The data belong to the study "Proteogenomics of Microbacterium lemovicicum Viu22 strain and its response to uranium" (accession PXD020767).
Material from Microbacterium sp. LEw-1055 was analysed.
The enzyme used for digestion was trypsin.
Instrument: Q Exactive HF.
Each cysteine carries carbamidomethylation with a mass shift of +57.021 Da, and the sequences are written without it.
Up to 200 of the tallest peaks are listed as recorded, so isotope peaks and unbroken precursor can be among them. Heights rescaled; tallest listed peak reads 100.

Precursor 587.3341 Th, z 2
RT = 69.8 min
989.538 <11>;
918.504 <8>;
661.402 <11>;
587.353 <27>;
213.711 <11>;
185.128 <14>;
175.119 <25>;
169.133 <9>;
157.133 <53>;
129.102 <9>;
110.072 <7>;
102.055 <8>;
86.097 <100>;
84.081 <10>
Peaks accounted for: 175.12 -> y1+, 661.40 -> y5+, 918.50 -> y8+, 989.54 -> y9+, 185.13 -> b2+, 157.13 -> a2+, 86.10 -> immonium L/I, 102.06 -> immonium E
Suggested sequence: ALAGAEPLYLR 0.90
Modified residues: none; Intensity explained: 75%; Backbone bonds with an ion: 4 of 10; Residues whose order the peaks leave open: A1-L2, G4-E6, P7-L10